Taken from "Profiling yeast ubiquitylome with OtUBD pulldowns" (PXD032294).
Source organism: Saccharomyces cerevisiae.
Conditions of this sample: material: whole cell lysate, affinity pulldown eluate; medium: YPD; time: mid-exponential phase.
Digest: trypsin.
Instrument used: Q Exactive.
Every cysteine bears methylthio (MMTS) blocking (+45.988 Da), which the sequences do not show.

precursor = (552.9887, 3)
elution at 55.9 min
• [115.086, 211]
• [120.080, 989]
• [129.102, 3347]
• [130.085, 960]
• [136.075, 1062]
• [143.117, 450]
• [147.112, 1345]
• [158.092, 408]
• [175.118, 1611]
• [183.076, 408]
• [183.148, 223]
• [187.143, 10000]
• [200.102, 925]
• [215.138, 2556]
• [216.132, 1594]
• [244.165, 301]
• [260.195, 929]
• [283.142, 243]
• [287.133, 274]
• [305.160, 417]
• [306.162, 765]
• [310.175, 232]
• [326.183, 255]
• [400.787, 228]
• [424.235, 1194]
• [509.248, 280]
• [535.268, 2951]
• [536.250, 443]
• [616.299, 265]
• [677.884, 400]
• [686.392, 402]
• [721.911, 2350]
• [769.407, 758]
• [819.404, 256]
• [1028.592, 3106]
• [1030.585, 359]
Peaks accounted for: 147.112 y_1, 260.195 y_2, 187.143 y_3^2, 1028.592 y_9, 686.392 y_12^2, 721.911 y_13^2, 215.138 b_2, 129.102 y_1-H2O, 130.085 y_1-NH3, 677.884 y_12-NH3^2, 200.102 internal AQ, 216.132 internal SK, 287.133 internal AQS
Assignment: TLAQSKPSDKEVILK, 90%
Chemical formula: C73H129N19O24 | Bond coverage: 6 of 14 | Neutral mass: 1655.944 Da | Residues the ladder does not order: T1-L2, Q4-K6, P7-V12